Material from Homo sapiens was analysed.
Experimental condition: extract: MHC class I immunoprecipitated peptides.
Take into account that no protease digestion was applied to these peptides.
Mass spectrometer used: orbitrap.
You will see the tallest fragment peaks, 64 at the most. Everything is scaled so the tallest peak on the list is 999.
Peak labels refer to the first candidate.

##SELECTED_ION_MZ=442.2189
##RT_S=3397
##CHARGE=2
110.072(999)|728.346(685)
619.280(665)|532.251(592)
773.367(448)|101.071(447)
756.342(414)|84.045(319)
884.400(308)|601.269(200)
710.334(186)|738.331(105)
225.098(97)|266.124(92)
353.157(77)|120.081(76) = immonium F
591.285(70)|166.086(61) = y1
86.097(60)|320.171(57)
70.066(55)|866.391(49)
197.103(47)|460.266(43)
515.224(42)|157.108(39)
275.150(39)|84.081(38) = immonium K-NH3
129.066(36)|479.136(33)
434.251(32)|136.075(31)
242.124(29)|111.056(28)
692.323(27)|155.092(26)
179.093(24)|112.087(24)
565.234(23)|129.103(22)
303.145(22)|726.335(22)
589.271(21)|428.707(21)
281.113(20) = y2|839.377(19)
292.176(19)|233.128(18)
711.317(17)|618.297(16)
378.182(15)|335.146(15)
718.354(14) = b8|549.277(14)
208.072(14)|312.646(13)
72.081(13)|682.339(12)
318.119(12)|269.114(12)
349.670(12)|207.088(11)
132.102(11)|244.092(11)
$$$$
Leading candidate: KAFGAGADF (0.80)
Observed mass: 882.423 Da